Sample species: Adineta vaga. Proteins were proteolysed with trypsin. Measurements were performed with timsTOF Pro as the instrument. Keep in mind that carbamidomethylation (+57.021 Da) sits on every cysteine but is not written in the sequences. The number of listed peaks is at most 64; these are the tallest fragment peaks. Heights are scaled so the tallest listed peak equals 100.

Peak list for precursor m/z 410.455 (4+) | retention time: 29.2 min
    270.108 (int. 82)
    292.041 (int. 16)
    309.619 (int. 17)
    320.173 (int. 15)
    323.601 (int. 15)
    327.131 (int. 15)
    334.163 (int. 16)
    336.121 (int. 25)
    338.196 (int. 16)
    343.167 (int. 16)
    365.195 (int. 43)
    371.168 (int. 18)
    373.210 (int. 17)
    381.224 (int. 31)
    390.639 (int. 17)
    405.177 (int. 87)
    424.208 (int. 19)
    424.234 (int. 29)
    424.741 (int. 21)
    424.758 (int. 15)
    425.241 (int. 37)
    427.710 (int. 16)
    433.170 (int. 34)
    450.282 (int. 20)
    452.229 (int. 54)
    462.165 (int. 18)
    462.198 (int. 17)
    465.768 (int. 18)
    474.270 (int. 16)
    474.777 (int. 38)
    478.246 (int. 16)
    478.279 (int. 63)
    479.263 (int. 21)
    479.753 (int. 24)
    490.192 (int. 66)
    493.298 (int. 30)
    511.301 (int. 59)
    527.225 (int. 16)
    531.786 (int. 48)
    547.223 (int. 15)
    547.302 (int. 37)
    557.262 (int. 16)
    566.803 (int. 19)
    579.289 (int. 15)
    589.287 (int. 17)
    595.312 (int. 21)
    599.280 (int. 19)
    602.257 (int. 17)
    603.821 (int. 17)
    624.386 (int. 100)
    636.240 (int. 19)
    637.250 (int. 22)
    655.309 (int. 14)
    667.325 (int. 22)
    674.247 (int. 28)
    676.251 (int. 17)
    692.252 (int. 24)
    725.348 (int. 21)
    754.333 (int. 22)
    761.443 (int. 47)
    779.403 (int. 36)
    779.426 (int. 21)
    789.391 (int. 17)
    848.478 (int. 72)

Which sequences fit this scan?
* PGDYGSDVSHLNLHK	firm

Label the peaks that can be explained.
624.386 is y5; 405.177 is a4; 270.108 is b3; 848.478 is y7; 490.192 is b5; 478.279 is int. HLNL; 511.301 is y4; 531.786 is y9++; 761.443 is y6; 365.195 is int. HLN; 433.170 is b4; 381.224 is y6++; 674.247 is b7-H2O; 336.121 is int. GDY; 692.252 is b7; 424.741 is y7++; 465.768 is y8-NH3++; 462.198 is a5; 603.821 is y11++; 474.270 is y8++

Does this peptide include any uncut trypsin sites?
No, none.

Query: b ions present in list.
b3, b4, b5 and b7.

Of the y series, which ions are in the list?
y4, y5, y6, y7, y8, y9 and y11.

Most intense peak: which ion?
m/z 624.386 is assigned as y5, that is, the last 5 residues (LNLHK), charge 1+.